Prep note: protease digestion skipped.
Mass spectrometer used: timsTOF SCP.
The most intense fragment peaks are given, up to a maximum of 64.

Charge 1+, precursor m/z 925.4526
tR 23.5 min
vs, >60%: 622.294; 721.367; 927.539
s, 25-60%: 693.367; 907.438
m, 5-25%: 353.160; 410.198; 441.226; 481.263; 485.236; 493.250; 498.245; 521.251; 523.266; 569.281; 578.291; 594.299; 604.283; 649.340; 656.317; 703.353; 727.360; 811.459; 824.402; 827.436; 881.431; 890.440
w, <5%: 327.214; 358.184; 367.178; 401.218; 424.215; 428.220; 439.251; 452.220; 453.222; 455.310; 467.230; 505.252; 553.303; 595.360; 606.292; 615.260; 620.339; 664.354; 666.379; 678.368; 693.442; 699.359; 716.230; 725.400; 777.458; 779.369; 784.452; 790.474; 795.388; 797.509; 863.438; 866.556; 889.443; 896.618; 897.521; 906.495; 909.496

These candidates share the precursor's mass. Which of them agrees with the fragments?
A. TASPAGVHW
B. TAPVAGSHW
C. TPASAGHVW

C, TPASAGHVW. Ion matches (b and y): 7 for A, 3 for B and 10 for C.

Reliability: 0.99
What each peak is: 721.37 is b8, 622.29 is b7, 907.44 is prec-H2O, 693.37 is a8, 594.30 is a7, 656.32 is y6, 441.23 is y3, 824.40 is y8, 498.25 is y4, 569.28 is y5, 727.36 is y7, 604.28 is b7-H2O, 703.35 is b8-H2O, 485.24 is b6, 521.25 is internal PASAGH, 410.20 is b5-H2O, 353.16 is internal SAGH, 428.22 is b5, 467.23 is b6-H2O